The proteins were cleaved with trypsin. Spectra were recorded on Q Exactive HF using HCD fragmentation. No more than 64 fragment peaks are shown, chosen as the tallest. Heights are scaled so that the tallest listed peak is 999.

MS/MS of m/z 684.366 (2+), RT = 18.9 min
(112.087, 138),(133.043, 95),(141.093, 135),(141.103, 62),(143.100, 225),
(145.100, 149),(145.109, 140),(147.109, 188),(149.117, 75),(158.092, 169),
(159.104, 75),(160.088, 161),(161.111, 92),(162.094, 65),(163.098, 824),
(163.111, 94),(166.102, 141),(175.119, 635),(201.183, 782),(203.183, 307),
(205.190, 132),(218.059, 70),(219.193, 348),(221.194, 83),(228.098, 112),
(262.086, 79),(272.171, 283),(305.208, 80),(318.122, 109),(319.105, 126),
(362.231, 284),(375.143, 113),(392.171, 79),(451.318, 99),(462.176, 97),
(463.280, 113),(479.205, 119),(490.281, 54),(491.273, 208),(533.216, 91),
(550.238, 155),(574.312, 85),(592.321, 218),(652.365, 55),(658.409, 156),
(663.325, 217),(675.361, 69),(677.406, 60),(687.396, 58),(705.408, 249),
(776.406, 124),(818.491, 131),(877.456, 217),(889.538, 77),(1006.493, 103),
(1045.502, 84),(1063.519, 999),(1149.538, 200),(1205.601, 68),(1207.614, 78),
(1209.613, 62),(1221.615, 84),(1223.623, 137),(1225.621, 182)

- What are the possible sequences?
  [iTRAQ8plex]-GETIIASGC[Carbamidomethyl]R
Certainty: high, 99%

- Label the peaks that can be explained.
  175.119 [y1]; 362.231 [b1]; 705.408 [b4]; 592.321 [b3]; 877.456 [y8]; 663.325 [y6]; 491.273 [b2]; 158.092 [y1-NH3]; 550.238 [y5]; 112.087 [imm. R-NH3]; 818.491 [b5]; 776.406 [y7]; 479.205 [y4]; 375.143 [y3-NH3]; 463.280 [a2]; 318.122 [y2-NH3]; 1006.493 [y9]; 462.176 [y4-NH3]; 133.043 [imm. C(cam)]; 533.216 [y5-NH3]; 574.312 [b3-H2O]; 392.171 [y3]; 889.538 [b6]; 675.361 [precursor-H2O++]; 687.396 [b4-H2O]

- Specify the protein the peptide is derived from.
  Bifunctional protein GlmU (glmU, B0JJ82), residues 279 to 288.

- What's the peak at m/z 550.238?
  The peak at m/z 550.238 is assigned to y5, which represents the last 5 residues (ASGCR), charge 1+.